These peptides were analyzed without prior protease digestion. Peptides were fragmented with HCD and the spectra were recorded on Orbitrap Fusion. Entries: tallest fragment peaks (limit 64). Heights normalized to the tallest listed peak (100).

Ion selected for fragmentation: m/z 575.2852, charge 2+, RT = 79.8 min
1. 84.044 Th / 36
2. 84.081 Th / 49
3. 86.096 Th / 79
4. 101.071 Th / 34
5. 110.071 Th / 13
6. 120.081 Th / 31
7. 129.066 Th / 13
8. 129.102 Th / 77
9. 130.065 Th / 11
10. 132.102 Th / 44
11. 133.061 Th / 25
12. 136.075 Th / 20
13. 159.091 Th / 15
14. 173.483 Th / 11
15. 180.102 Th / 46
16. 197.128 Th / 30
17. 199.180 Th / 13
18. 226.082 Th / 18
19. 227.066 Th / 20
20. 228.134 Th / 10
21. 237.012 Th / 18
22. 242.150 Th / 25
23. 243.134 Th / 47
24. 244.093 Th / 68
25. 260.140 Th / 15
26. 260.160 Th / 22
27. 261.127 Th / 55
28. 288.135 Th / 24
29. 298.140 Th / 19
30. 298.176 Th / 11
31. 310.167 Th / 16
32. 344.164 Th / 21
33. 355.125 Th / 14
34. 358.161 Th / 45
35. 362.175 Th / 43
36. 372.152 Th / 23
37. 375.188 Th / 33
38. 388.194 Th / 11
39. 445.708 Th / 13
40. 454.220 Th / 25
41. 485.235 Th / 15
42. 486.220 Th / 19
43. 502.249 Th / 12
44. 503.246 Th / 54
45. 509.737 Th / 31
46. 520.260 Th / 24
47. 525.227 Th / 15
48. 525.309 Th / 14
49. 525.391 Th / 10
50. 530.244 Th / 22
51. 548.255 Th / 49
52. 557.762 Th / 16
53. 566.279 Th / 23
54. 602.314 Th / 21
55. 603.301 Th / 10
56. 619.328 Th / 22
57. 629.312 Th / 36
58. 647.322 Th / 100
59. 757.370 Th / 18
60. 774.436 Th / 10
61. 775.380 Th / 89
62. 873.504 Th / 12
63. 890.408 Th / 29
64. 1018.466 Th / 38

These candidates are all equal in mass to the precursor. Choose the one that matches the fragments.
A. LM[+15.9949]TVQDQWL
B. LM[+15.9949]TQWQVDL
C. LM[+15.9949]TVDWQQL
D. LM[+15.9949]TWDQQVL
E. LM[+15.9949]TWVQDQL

Result: E, LM[+15.9949]TWVQDQL. The number of matched b and y ions is 4 for A, 4 for B, 6 for C, 6 for D and 12 for E.

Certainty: 0.99
Fragment annotation: imm Q-NH3 (84.04); imm L/I (86.10); imm Q (101.07); y1 (132.10); imm W (159.09); b2-CH4SO (197.13); int VQ (228.13); y2-H2O (242.15); y2-NH3 (243.13); int QD (244.09); int TW-CO (260.14); y2 (260.16); b2 (261.13); int TW (288.14); b3-CH4SO (298.18); b3-H2O (344.16); y3-NH3 (358.16); b3 (362.18); int QDQ (372.15); y3 (375.19); y4-H2O (485.24); y4-NH3 (486.22); y4 (503.25); a4 (520.26); b4-H2O (530.24); b4 (548.26); precursor-H2O++ (566.28); y5 (602.31); a5 (619.33); b5-H2O (629.31); b5 (647.32); b6-H2O (757.37); b6 (775.38); b7 (890.41); b8 (1018.47)